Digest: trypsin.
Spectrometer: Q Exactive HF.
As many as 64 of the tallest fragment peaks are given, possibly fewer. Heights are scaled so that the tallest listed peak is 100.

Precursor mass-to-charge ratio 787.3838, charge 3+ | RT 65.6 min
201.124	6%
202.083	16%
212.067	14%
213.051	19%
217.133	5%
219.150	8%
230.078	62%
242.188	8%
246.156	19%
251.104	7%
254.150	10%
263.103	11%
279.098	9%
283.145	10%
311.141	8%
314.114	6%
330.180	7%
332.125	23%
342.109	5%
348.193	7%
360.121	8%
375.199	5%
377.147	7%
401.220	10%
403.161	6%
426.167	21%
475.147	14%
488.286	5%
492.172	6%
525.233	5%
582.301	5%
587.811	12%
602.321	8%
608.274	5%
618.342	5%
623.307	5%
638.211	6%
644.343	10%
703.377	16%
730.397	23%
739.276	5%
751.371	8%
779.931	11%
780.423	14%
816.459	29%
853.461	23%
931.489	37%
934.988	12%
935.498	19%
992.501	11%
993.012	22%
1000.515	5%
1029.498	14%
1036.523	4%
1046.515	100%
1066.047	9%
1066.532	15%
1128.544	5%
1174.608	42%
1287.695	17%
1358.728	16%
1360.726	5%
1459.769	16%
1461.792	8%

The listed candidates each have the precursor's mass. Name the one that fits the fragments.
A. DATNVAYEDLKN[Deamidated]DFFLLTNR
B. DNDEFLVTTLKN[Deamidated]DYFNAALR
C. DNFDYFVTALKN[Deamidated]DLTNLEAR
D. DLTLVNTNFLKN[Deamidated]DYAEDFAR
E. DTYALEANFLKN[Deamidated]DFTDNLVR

C
Matched b and y ions per candidate: 0 for A, 2 for B, 23 for C, 2 for D and 0 for E.

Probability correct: 99%
Fragment annotation: {"246.156": "y2 +AR", "375.199": "y3 +E", "488.286": "y4 +L", "602.321": "y5 +N", "703.377": "y6 +T", "816.459": "y7 +L", "931.489": "y8 +D", "1046.515": "y9 +N[Deamidated]", "1174.608": "y10 +K", "587.811": "y10++", "1287.695": "y11 +L", "644.343": "y11++", "1358.728": "y12 +A", "1459.769": "y13 +T", "730.397": "y13++", "779.931": "y14++ +V", "853.461": "y15++ +F", "934.988": "y16++ +Y", "992.501": "y17++ +D", "1066.047": "y18++ +F", "230.078": "b2 +DN", "377.147": "b3 +F", "492.172": "b4 +D", "1029.498": "y9-NH3", "212.067": "b2-H2O", "213.051": "b2-NH3", "360.121": "b3-NH3", "475.147": "b4-NH3", "638.211": "b5-NH3", "202.083": "a2", "201.124": "VT internal", "242.188": "LK internal", "251.104": "DY-CO internal", "263.103": "FD internal", "279.098": "DY internal", "283.145": "YF-CO internal", "311.141": "YF internal", "330.180": "FVT-H2O internal", "348.193": "FVT internal", "426.167": "FDY internal", "525.233": "DYFV internal", "935.498": "y16++ iso1"}